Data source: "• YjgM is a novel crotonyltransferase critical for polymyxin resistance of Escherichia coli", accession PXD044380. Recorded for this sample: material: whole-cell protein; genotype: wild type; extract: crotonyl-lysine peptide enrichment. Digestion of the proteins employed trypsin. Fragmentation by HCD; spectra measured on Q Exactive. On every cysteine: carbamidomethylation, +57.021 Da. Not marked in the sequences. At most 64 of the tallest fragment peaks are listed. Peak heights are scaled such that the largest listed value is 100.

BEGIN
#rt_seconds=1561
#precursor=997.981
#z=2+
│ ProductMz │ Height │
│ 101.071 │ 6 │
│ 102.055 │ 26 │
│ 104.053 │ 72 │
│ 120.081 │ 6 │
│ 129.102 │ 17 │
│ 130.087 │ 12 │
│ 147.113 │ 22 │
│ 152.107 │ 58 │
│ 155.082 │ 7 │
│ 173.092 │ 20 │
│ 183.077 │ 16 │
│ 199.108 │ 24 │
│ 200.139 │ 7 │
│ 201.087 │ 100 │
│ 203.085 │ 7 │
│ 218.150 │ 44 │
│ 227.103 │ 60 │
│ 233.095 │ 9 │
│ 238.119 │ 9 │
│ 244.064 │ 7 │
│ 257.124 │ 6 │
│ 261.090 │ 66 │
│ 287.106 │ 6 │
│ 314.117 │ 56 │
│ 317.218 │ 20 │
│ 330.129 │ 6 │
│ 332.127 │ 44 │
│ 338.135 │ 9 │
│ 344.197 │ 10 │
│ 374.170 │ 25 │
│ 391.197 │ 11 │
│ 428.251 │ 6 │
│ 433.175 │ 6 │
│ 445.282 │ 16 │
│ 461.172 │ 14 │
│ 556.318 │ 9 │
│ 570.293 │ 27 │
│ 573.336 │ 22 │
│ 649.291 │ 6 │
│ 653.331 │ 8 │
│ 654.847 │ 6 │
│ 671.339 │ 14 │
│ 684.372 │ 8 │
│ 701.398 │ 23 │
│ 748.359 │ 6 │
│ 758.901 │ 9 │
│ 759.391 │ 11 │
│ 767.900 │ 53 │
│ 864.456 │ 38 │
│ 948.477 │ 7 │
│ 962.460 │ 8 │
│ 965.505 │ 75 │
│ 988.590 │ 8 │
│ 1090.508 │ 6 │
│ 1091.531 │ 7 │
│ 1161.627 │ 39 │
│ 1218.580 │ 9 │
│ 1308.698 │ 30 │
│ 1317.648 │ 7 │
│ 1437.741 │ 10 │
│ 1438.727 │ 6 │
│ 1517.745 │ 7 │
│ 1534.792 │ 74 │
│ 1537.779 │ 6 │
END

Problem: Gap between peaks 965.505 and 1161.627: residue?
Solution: Taking the difference yields 196.122, in agreement with lysine (K) with crotonylation, residue mass 196.121.

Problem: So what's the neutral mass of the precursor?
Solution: 1993.947 Da, obtained as 2 × (m/z − 1.00728).

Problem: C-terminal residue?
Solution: Lysine, K.

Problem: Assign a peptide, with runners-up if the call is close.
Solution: EAMEPEFK(+68.03)TYQQQVAK
Posterior probability: 99%

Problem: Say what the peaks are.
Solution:
m/z 101.071: imm. Q
m/z 102.055: a1
m/z 104.053: imm. M
m/z 120.081: imm. F
m/z 129.102: y1-H2O
m/z 130.087: y1-NH3
m/z 147.113: y1
m/z 173.092: a2
m/z 183.077: b2-H2O
m/z 199.108: internal EP-CO
m/z 200.139: y2-H2O
m/z 201.087: b2
m/z 203.085: internal AM
m/z 218.150: y2
m/z 227.103: internal EP
m/z 233.095: internal ME-CO
m/z 257.124: internal QQ
m/z 261.090: internal ME
m/z 314.117: b3-H2O
m/z 317.218: y3
m/z 332.127: b3
m/z 344.197: internal FK(+68.03)
m/z 374.170: internal PEF
m/z 428.251: y4-NH3
m/z 433.175: a4
m/z 445.282: y4
m/z 461.172: b4
m/z 570.293: internal PEFK(+68.03)
m/z 573.336: y5
m/z 654.847: y10²⁺
m/z 671.339: internal PEFK(+68.03)T
m/z 684.372: y6-NH3
m/z 701.398: y6
m/z 758.901: y12-H2O²⁺
m/z 759.391: y12-NH3²⁺
m/z 767.900: y12²⁺
m/z 864.456: y7
m/z 948.477: y8-NH3
m/z 965.505: y8
m/z 1161.627: y9
m/z 1308.698: y10
m/z 1437.741: y11
m/z 1534.792: y12

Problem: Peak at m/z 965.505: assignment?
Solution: m/z 965.505: y8, the last 8 residues (TYQQQVAK), charge 1+.